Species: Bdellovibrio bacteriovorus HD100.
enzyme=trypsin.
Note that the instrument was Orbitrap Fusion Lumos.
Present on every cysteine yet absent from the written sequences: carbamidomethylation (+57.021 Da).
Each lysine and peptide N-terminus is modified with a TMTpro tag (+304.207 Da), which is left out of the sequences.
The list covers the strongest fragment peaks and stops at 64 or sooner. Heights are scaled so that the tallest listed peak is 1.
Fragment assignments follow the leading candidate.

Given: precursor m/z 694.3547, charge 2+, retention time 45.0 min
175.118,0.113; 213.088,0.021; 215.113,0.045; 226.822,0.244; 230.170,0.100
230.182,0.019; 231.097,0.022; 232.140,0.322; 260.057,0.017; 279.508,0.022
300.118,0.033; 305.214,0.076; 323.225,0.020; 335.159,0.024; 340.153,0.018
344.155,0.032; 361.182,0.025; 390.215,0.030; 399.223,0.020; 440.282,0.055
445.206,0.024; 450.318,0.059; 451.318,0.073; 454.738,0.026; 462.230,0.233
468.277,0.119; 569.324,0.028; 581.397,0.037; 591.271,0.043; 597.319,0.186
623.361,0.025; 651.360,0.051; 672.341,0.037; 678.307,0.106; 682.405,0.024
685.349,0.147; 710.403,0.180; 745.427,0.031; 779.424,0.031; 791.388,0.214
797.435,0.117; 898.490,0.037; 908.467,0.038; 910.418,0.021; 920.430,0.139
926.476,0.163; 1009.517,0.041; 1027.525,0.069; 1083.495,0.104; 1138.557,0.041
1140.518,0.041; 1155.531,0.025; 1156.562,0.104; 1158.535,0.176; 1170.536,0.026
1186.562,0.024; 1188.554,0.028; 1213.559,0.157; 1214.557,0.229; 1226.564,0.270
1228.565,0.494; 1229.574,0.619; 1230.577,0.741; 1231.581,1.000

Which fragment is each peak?
175.118: y(1); 232.140: y(2); 361.182: y(3); 462.230: y(4); 591.271: y(5); 678.307: y(6); 791.388: y(7); 920.430: y(8); 468.277: b(1); 597.319: b(2); 710.403: b(3); 797.435: b(4); 926.476: b(5); 1027.525: b(6); 1156.562: b(7); 215.113: y(2)-NH3; 344.155: y(3)-NH3; 445.206: y(4)-NH3; 779.424: b(4)-H2O; 908.467: b(5)-H2O; 1009.517: b(6)-H2O; 1138.557: b(7)-H2O; 440.282: a(1); 569.324: a(2); 682.405: a(3); 685.349: precursor-H2O^2+; 305.214: tag ion

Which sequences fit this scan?
YELSETEGR (confidence 99%)

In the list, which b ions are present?
b1, b2, b3, b4, b5, b6 and b7.

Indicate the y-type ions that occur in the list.
y1, y2, y3, y4, y5, y6, y7 and y8.